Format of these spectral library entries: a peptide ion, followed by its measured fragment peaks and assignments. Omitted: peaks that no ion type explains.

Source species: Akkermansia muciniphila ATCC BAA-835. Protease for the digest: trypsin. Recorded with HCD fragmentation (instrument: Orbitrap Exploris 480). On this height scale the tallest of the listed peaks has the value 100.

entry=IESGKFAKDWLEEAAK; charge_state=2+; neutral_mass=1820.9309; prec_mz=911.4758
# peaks
129.102, 41.2 y1-H2O
147.113, 12.6 y1
215.139, 14.7 a2
218.150, 17.9 y2
243.134, 24.9 b2
273.156, 18.2 int SGK
289.186, 23.2 y3
418.230, 21.5 y4
515.282, 16.5 b5
547.274, 17.6 y5
660.354, 12.5 y6
662.347, 27.0 b6
733.387, 17.6 b7
746.898, 13.1 y13^2
790.407, 100.0 y14^2
802.902, 21.5 b14^2
838.421, 17.0 b15^2
846.433, 31.8 y7
854.930, 24.2 y15^2
861.487, 11.1 b8
902.471, 27.5 parent-H2O^2
961.463, 28.5 y8
976.510, 18.0 b9
1089.553, 24.6 y9
1160.594, 39.1 y10
1162.581, 11.2 b10
1275.667, 13.1 b11
1307.663, 50.7 y11
1404.723, 11.9 b12
Confidence: 0.99